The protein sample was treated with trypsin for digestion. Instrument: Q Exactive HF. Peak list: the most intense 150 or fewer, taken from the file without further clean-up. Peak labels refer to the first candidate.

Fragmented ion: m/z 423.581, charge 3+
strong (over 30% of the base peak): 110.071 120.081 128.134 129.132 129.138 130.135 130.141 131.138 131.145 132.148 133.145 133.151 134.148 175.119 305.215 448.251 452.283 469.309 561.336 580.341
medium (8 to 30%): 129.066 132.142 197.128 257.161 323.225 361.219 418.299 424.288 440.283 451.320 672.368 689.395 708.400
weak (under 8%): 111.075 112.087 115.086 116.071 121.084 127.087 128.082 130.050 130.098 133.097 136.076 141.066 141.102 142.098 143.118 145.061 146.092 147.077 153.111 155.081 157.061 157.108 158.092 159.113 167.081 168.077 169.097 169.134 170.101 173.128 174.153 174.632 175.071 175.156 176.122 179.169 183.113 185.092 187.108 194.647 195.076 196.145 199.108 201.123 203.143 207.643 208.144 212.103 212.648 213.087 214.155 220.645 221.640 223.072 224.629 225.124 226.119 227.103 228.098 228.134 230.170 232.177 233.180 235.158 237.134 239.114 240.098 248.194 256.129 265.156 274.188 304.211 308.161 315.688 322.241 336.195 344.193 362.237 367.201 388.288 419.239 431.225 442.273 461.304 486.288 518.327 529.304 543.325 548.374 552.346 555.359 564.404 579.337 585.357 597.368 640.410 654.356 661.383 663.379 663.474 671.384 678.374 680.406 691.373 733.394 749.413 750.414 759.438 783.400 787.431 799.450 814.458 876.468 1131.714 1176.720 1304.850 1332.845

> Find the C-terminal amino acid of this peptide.
That is arginine (R).

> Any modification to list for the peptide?
Reportable modification: yes; a TMTpro tag on the N-terminus.

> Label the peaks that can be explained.
175.119: y1
274.188: y2
361.219: y3
448.251: y4
224.629: y4^2
561.336: y5
689.395: y6
452.283: b1
580.341: b2
708.400: b3
157.108: y1-H2O
158.092: y1-NH3
257.161: y2-NH3
344.193: y3-NH3
431.225: y4-NH3
543.325: y5-H2O
671.384: y6-H2O
672.368: y6-NH3
336.195: y6-H2O^2
691.373: b3-NH3
552.346: a2
680.406: a3
147.077: internal SS-CO
157.061: internal SS-H2O
159.113: internal SV-CO
169.097: internal SV-H2O
173.128: internal IS-CO
175.071: internal SS
183.113: internal IS-H2O
187.108: internal SV
201.123: internal IS
112.087: immonium R-NH3
120.081: immonium F
305.215: cleaved tag
128.134: reporter ion
129.132: reporter ion
129.138: reporter ion
130.135: reporter ion
130.141: reporter ion
131.138: reporter ion
131.145: reporter ion
132.142: reporter ion
132.148: reporter ion
133.145: reporter ion
133.151: reporter ion
134.148: reporter ion
121.084: immonium F+i
170.101: internal SV-H2O+i
176.122: y1+i

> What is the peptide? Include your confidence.
[TMTpro]-FQQISSVR
ID confidence: almost certain, 99%

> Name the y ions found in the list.
y1, y2, y3, y4, y5 and y6.

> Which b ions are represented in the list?
b1, b2 and b3.

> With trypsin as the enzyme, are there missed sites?
None present.

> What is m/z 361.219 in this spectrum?
At m/z 361.219: y3, corresponding to the last 3 residues (SVR), charge 1+.